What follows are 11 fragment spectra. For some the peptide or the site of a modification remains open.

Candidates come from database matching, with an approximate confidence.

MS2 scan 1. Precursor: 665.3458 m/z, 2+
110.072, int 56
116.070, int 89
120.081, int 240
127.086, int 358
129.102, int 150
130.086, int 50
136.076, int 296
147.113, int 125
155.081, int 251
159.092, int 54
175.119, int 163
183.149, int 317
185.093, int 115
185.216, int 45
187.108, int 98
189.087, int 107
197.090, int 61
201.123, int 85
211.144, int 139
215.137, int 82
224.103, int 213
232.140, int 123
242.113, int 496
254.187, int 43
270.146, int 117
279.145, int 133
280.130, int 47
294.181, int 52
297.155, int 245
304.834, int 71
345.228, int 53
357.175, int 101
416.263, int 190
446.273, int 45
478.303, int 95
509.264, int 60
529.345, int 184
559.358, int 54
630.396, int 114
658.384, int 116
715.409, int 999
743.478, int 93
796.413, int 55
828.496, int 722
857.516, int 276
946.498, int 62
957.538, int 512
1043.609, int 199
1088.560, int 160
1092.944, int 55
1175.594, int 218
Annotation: {"175.119": "y1 +R", "232.140": "y2 +G", "345.228": "y3 +L", "416.263": "y4 +A", "529.345": "y5 +L", "658.384": "y6 +E", "715.409": "y7 +G", "828.496": "y8 +L", "957.538": "y9 +E", "1088.560": "y10 +M", "1175.594": "y11 +S", "155.081": "b2 +GP", "242.113": "b3 +S", "224.103": "b3-H2O", "127.086": "a2", "185.093": "internal PS"}
Candidate: GPSMELGELALGR, 99%
Elemental formula: C56H96N16O19S
Precursor mass error: +0.9 ppm
Explained intensity: 55%
Cleavages seen: 11 of 12

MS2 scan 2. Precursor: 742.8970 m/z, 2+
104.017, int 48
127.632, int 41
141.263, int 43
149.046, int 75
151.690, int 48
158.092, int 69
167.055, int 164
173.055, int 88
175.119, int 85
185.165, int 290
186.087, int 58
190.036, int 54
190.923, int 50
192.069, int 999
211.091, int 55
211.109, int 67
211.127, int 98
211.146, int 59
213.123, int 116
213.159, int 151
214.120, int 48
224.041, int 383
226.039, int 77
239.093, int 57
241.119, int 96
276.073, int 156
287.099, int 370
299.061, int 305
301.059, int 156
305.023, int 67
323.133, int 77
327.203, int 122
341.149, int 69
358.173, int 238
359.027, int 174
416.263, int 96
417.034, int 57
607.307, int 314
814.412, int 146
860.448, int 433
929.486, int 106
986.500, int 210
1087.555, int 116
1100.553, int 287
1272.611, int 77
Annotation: {"175.119": "y1 +R", "416.263": "y3 +QL", "929.486": "y7", "986.500": "y8 +G", "1087.555": "y9 +T", "213.159": "b2 +IV", "327.203": "b3 +N", "158.092": "y1-NH3", "814.412": "y6-H2O", "185.165": "a2"}
Candidate: IVNATGPW[Oxidation]VDQLR, 60%; else IVNATGP[Oxidation]WVDQLR, 10%; else another sequence or form, 30%
The fragments leave the site open.

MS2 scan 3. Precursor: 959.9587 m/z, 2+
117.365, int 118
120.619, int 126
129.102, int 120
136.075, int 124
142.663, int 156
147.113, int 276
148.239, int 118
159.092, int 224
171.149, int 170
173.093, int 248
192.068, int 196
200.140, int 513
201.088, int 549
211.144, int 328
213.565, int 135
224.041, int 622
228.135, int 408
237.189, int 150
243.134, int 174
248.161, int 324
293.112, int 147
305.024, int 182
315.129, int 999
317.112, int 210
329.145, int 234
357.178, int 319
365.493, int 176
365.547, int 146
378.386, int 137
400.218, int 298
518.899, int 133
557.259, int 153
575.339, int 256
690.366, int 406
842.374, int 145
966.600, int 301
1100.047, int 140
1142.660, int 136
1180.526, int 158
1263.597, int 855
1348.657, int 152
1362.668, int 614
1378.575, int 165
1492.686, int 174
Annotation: -
Candidate: not identified

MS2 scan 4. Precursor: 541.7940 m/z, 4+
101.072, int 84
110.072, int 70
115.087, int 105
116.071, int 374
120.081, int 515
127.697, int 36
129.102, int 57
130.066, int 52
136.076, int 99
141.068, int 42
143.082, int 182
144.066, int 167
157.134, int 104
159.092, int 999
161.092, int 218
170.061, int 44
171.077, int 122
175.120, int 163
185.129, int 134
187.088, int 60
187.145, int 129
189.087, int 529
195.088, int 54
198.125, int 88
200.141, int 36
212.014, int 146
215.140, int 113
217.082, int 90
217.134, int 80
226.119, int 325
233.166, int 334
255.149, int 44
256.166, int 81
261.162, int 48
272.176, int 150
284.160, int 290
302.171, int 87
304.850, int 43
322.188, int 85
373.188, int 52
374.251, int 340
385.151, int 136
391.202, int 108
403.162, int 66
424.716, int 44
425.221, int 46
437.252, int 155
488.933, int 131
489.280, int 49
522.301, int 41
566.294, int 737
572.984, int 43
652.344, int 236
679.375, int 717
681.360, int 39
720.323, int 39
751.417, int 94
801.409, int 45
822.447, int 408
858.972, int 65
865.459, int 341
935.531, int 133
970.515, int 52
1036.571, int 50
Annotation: {"374.251": "y3 +GR[Methyl]K", "489.280": "y4 +D", "652.344": "y5 +Y", "751.417": "y6 +V", "822.447": "y7 +A", "935.531": "y8 +I", "1036.571": "y9 +T", "189.087": "b2 +ST", "302.171": "b3 +I", "129.102": "y1-H2O", "171.077": "b2-H2O", "284.160": "b3-H2O", "161.092": "a2", "373.188": "internal FPQ", "101.072": "imm. Q", "110.072": "imm. H", "120.081": "imm. F", "136.076": "imm. Y"}
Candidate: STIFPQFIGHTIAVYDGR[Methyl]K, 85%; else another sequence or form, 15%
Elemental formula: C101H154N26O27
Precursor mass error: -0.4 ppm
Explained intensity: 33%
Cleavages seen: 9 of 18

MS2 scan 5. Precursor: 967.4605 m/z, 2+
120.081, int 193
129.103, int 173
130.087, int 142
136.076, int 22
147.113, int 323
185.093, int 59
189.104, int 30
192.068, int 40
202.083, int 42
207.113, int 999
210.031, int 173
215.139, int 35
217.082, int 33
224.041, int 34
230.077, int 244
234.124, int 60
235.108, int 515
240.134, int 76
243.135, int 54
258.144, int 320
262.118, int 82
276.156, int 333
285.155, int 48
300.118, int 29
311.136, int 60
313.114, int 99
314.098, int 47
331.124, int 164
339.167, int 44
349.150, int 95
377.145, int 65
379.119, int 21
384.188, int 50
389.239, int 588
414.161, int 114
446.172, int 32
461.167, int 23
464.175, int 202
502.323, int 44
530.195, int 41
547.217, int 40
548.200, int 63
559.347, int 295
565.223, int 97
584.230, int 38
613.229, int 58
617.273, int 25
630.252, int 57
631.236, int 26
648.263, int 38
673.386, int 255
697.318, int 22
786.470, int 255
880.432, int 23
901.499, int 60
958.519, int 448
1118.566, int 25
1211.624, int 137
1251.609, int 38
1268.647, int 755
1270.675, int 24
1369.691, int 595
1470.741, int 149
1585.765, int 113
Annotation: {"147.113": "y1 +K", "276.156": "y2 +E", "389.239": "y3 +I", "502.323": "y4 +I", "559.347": "y5 +G", "673.386": "y6 +N", "786.470": "y7 +L", "901.499": "y8 +D", "958.519": "y9 +G", "1211.624": "y12 +N[Ammonia-loss]GV", "1268.647": "y13 +G", "1369.691": "y14 +T", "1470.741": "y15 +T", "1585.765": "y16 +D", "235.108": "b2 +SF", "349.150": "b3 +N", "464.175": "b4 +D", "565.223": "b5 +T", "129.103": "y1-H2O", "130.087": "y1-NH3", "258.144": "y2-H2O", "1251.609": "y13-NH3", "547.217": "b5-H2O", "548.200": "b5-NH3", "648.263": "b6-H2O", "207.113": "a2", "202.083": "internal ND-CO", "215.139": "internal IE-CO", "217.082": "internal DT", "230.077": "internal ND", "234.124": "internal FN-CO", "243.135": "internal IE", "262.118": "internal FN", "285.155": "internal LNG", "311.136": "internal GN[Ammonia-loss]GV", "313.114": "internal TGN[Ammonia-loss]G", "331.124": "internal NDT", "377.145": "internal FND", "120.081": "imm. F"}
Candidate: SFNDTTGN[Ammonia-loss]GVGDLNGIIEK, 70%; else another sequence or form, 30%

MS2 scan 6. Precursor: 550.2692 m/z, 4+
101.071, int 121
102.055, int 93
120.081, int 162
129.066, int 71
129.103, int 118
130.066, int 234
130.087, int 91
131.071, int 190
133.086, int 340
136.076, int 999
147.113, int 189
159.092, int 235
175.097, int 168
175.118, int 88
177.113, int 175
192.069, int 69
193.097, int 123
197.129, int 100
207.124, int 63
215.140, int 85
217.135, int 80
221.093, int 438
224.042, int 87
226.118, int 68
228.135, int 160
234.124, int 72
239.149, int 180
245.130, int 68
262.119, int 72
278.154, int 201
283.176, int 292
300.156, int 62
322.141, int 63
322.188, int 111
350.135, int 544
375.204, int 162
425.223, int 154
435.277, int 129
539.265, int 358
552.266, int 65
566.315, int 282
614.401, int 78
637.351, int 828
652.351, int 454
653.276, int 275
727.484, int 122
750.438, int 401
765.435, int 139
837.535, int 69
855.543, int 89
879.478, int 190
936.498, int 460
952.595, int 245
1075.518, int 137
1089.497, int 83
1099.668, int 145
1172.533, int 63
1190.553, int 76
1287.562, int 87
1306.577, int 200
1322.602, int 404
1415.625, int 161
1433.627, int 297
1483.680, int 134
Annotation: {"147.113": "y1 +K", "278.154": "y2 +M", "425.223": "y3 +F", "539.265": "y4 +N", "652.351": "y5 +L", "765.435": "y6 +I", "552.266": "b9^2", "1190.553": "b10 +S", "1433.627": "b12 +DQ", "129.103": "y1-H2O", "130.087": "y1-NH3", "1172.533": "b10-H2O", "1287.562": "b11-H2O", "1415.625": "b12-H2O", "375.204": "internal LNF", "101.071": "imm. Q", "102.055": "imm. E", "120.081": "imm. F", "159.092": "imm. W"}
Candidate: TN[Deamidated]GKREETWSDQILNFMK, 90%
Elemental formula: C95H148N26O32S
Precursor mass error: +0.1 ppm
Explained intensity: 26%
Cleavages seen: 8 of 17

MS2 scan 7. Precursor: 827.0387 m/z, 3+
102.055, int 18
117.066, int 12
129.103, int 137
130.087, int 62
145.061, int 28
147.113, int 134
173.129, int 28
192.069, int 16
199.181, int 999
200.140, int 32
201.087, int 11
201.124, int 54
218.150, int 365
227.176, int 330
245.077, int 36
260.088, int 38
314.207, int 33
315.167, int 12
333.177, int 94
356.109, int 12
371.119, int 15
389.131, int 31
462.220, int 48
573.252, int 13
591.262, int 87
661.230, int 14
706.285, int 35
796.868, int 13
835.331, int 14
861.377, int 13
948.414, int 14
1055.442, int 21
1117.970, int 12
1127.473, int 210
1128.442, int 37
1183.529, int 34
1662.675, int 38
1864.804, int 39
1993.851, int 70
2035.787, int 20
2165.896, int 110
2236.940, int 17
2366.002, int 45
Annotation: {"147.113": "y1 +K", "218.150": "y2 +A", "333.177": "y3 +D", "462.220": "y4 +E", "591.262": "y5 +E", "706.285": "y6 +D", "835.331": "y7 +E", "948.414": "y8 +L", "796.868": "y13^2", "861.377": "y14^2 +E", "1864.804": "y15 +E[Methyl]", "1993.851": "y16 +E", "2165.896": "y18 +GD", "2366.002": "y20 +LS", "227.176": "b2 +IL", "314.207": "b3 +S", "129.103": "y1-H2O", "130.087": "y1-NH3", "200.140": "y2-H2O", "201.124": "y2-NH3", "315.167": "y3-H2O", "573.252": "y5-H2O", "1117.970": "y19-H2O^2", "199.181": "a2", "117.066": "internal SG-CO", "145.061": "internal SG", "245.077": "internal DE", "260.088": "internal SGD", "389.131": "internal SGDE", "102.055": "imm. E"}
Candidate: ILSGDEE[Methyl]EIEMRDLEDEEDAK, 75%; else ILSGDEEE[Methyl]IEMRDLEDEEDAK, 5%; else ILSGDE[Methyl]EEIEMRDLEDEEDAK, 5%; else another sequence or form, 15%
The fragments leave the site open.

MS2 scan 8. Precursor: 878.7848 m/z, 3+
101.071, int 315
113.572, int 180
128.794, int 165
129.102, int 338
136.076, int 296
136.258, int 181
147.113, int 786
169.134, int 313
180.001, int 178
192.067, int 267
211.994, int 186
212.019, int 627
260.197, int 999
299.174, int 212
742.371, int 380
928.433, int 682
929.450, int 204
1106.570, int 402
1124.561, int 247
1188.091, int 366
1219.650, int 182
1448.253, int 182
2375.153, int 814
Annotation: {"147.113": "y1 +K", "260.197": "y2 +I", "1106.570": "y9", "1219.650": "y10 +I", "742.371": "b6", "928.433": "b8 +GE", "1124.561": "b10 +PV", "2375.153": "b20", "1188.091": "b20^2", "129.102": "y1-H2O", "101.071": "imm. Q", "136.076": "imm. Y"}
Candidate: LRLDEN[Deamidated]GEPVQYISEYRPVDIK, 85%; else another sequence or form, 15%
Elemental formula: C117H184N30O39
Precursor mass error: -0.4 ppm
Explained intensity: 68%
Cleavages seen: 7 of 21

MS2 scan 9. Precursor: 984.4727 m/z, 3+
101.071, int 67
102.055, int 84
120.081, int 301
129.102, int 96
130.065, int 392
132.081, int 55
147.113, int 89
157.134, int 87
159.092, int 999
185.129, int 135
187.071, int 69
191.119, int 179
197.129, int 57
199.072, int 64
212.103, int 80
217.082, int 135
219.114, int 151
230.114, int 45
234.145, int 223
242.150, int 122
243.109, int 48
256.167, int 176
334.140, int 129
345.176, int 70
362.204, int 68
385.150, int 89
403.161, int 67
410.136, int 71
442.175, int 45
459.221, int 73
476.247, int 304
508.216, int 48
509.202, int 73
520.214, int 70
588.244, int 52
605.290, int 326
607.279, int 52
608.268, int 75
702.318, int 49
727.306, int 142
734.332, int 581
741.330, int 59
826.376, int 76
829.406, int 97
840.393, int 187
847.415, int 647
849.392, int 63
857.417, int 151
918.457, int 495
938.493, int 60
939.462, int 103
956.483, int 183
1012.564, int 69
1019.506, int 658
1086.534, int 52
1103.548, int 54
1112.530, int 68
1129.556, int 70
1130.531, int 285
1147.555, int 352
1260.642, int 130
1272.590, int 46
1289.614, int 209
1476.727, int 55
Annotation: {"147.113": "y1 +K", "234.145": "y2 +S", "362.204": "y3 +Q", "476.247": "y4 +N", "605.290": "y5 +E", "734.332": "y6 +E", "847.415": "y7 +I", "918.457": "y8 +A", "1019.506": "y9 +T", "1147.555": "y10 +Q", "1260.642": "y11 +I", "1476.727": "y13 +SE", "219.114": "b2 +AF", "857.417": "b9", "956.483": "b10 +V", "1103.548": "b11 +F", "1289.614": "b13 +GE", "129.102": "y1-H2O", "345.176": "y3-NH3", "459.221": "y4-NH3", "230.114": "y4-NH3^2", "829.406": "y7-H2O", "1129.556": "y10-H2O", "1130.531": "y10-NH3", "741.330": "b8-NH3", "840.393": "b9-NH3", "939.462": "b10-NH3", "1086.534": "b11-NH3", "1272.590": "b13-NH3", "191.119": "a2", "157.134": "internal AI-CO", "185.129": "internal AI", "187.071": "internal GE", "199.072": "internal SE-H2O", "217.082": "internal SE", "242.150": "internal IQ", "243.109": "internal NQ", "256.167": "internal GVV", "334.140": "internal FGE", "385.150": "internal EWS-H2O", "403.161": "internal EWS", "101.071": "imm. Q", "102.055": "imm. E", "120.081": "imm. F", "159.092": "imm. W"}
Candidate: AFIN[Ammonia-loss]GNTGVVFGEWSEIQTAIEENQSK, 35%; else AFINGN[Ammonia-loss]TGVVFGEWSEIQTAIEENQSK, 35%; else another sequence or form, 30%
The fragments leave the site open.

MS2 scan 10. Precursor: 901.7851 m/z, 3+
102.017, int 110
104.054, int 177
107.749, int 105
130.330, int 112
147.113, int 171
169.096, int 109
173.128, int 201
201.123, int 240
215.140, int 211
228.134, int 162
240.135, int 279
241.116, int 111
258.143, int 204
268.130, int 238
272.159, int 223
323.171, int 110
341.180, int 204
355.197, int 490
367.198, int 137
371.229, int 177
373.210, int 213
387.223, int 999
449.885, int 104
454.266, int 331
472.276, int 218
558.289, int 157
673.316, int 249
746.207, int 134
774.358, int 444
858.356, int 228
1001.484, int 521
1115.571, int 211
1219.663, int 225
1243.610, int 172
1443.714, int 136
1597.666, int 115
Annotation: {"147.113": "y1 +K", "387.223": "y3 +PE[Methyl]", "558.289": "y5 +GN", "673.316": "y6 +D", "774.358": "y7 +T", "1001.484": "y9 +NL", "1243.610": "y11 +EL", "1443.714": "y13 +SI", "258.143": "b3 +VSA", "371.229": "b4 +L", "472.276": "b5 +T", "272.159": "y2-H2O", "169.096": "b2-H2O", "240.135": "b3-H2O", "454.266": "b5-H2O", "173.128": "internal TV-CO", "201.123": "internal TV", "215.140": "internal LT", "228.134": "internal LN", "241.116": "internal PE[Methyl]", "373.210": "internal SALT", "104.054": "imm. M"}
Candidate: VSALTPSTVASDMSIELNLTDGNPE[Methyl]K, 40%; else another sequence or form, 60%

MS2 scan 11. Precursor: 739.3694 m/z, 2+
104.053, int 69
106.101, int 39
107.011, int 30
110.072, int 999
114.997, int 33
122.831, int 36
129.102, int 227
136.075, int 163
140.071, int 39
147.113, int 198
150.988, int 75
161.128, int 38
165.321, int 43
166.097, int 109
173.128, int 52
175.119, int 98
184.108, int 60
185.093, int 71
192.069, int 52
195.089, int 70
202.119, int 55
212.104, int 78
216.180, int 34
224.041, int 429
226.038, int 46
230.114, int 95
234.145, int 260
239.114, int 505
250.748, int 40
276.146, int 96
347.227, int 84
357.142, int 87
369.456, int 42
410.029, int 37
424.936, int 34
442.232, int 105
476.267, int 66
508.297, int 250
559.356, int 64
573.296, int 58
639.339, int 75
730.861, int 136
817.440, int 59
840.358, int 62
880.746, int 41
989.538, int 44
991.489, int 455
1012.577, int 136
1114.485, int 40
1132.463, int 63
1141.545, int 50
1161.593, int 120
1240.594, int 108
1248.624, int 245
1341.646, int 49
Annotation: {"147.113": "y1 +K", "559.356": "y4 +LRE[+14.0157]", "817.440": "y6 +EE", "991.489": "y7 +C[+71.0371]", "1161.593": "y9 +GI", "1248.624": "y10 +S", "230.114": "b2 +QT", "129.102": "y1-H2O", "212.104": "b2-H2O", "357.142": "b4-NH3", "202.119": "a2", "730.861": "precursor-NH3^2"}
Candidate: QTSGIC[+71.0371]EELRE[+14.0157]K, 20%; else QTSGIC[+71.0371]EELR[+14.0157]EK, 15%; else another sequence or form, 65%
The fragments leave the site open.

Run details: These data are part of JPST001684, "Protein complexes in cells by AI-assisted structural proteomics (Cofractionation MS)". Sampled organism(s): Bacillus subtilis subsp. subtilis str. 168. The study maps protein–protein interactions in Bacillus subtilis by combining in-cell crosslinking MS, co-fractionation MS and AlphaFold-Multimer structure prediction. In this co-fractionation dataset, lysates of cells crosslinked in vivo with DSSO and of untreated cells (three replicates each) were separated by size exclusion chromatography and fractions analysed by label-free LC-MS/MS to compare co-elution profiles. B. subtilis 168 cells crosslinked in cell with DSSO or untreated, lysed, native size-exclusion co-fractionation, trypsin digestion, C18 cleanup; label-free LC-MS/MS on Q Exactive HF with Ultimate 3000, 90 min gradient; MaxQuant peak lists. Digestion of the proteins employed trypsin.